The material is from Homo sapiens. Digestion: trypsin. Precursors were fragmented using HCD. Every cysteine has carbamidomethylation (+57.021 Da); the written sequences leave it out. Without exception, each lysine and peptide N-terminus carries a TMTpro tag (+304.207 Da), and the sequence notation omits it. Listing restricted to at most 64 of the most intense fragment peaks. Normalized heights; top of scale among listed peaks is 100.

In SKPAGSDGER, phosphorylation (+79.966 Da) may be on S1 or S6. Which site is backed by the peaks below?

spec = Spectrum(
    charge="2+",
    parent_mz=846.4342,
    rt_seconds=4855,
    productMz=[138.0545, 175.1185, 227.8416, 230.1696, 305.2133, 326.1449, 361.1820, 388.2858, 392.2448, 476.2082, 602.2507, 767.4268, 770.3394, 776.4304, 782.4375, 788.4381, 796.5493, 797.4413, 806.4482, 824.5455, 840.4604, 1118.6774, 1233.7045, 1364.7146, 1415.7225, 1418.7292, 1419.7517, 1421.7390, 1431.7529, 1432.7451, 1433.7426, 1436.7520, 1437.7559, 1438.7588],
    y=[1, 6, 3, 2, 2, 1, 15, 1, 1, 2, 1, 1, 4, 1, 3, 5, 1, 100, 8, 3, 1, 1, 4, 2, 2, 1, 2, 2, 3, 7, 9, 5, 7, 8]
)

The site is S6, and the peptide is written SKPAGS[Phospho]DGER. Looking at b1 at 392.2448 and b2 at 824.5455, the match is with S6, not with S1.

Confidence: 99%
Annotation: precursor-98^2 = 797.4413, y3 = 361.1820, y1 = 175.1185, y8-98 = 770.3394, b7-98 = 1233.7045, b2 = 824.5455, y4 = 476.2082, intact tag = 305.2133, b6-98 = 1118.6774, b1 = 392.2448, a2 = 796.5493, y6-98 = 602.2507